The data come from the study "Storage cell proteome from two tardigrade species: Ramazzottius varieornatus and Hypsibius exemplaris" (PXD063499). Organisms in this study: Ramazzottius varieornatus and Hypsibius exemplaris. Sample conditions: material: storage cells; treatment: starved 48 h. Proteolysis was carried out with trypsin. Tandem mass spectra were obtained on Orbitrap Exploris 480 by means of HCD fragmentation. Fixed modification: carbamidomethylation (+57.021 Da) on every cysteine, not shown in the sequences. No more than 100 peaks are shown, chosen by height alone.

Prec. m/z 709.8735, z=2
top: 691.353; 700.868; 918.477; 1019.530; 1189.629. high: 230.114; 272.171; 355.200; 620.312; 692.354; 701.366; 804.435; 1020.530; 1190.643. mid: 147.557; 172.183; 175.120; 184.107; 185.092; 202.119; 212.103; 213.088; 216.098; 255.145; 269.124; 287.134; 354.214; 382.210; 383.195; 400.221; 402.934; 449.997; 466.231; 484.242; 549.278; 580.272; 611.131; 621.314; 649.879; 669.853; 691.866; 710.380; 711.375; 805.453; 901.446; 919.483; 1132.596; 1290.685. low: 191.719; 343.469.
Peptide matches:
  QTGITNIAANYPR: 0.99
Modifications: none
Error: +0.8 ppm
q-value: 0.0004
Neutral mass: 1417.732 Da
Order taken from the database: N10-Y11
Labelled peaks:
1019.53  y9
691.35  y6
700.87  prec-H2O++
1189.63  y11
918.48  y8
701.37  prec-H2O++ isotope
692.35  y6 isotope
1020.53  y9 isotope
620.31  y5
804.44  y7
272.17  y2
230.11  b2
484.24  b5-NH3
919.48  y8 isotope
549.28  y4
383.20  b4-NH3
212.10  b2-H2O
255.15  y2-NH3
1132.60  y10
382.21  b4-H2O
216.10  internal-TN
1290.69  y12
202.12  a2
269.12  b3-H2O
213.09  b2-NH3
175.12  y1
287.13  b3
901.45  y8-NH3
400.22  b4
621.31  y5 isotope